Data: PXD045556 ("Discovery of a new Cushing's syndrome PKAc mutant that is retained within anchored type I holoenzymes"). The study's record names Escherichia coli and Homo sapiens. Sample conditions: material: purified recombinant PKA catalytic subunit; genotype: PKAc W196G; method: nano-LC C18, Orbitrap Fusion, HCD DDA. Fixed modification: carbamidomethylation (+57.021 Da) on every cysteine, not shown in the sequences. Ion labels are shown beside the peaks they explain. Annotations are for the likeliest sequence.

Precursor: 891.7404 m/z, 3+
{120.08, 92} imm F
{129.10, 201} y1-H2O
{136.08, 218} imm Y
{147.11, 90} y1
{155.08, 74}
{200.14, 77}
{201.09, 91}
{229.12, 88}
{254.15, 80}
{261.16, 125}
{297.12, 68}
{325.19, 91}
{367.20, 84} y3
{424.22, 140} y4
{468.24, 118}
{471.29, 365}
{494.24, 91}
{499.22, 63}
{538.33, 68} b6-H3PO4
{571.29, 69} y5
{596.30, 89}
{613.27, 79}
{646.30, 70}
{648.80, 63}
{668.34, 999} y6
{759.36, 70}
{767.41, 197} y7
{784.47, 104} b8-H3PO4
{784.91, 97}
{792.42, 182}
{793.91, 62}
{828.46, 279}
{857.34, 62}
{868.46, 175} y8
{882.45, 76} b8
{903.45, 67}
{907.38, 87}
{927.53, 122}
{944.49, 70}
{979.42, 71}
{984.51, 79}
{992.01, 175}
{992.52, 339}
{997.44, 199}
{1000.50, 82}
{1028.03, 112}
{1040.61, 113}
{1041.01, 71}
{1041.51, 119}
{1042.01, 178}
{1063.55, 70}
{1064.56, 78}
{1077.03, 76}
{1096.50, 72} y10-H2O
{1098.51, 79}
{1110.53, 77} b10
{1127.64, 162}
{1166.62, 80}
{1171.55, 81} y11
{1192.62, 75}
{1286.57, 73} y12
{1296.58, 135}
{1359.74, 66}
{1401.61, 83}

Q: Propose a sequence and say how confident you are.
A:
1. LKAGS[+79.9663]VFVNNYNDGDMTVPFGGYK, probability 99%

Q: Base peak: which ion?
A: The ion at m/z 668.34 is y6, corresponding to the last 6 residues (PFGGYK), charge 1+.

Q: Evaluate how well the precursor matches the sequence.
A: The deviation from the calculated m/z of 891.7400 is +0.4 ppm.